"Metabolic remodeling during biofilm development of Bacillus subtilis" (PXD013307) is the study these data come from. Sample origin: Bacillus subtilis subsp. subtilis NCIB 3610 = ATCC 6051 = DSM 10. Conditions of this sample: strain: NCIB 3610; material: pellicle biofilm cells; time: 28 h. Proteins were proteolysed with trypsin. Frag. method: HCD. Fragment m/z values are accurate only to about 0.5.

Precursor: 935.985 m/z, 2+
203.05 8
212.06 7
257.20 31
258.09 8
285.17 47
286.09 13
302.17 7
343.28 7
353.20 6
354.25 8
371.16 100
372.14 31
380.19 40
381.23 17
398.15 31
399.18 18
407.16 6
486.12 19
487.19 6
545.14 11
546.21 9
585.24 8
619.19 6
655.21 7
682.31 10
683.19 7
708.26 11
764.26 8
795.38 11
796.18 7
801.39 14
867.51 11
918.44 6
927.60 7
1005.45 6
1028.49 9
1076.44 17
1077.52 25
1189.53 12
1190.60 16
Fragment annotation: 371.16 -> y_3+, 285.17 -> b_2+, 380.19 -> b_3-H2O+, 257.20 -> a_2+, 398.15 -> b_3+, 372.14 -> y_3+ 13C, 486.12 -> y_4+, 1076.44 -> y_9+, 1189.53 -> y_10+, 795.38 -> b_6+, 545.14 -> b_4+, 867.51 -> y_14++, 682.31 -> b_5+, 764.26 -> y_6+, 353.20 -> y_3-H2O+, 1005.45 -> y_8+, 487.19 -> y_4+ 13C
Likeliest peptide: HFLFHIAQLYDDPVR
Probability: 99%
Monoisotopic mass: 1869.9526 Da
Share of listed intensity explained: 63%
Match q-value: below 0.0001
Protein match: Putative acyl-CoA dehydrogenase YdbM (ydbM, P96608)
Taxon: Bacillus subtilis
Precursor neutral mass: 1869.955 Da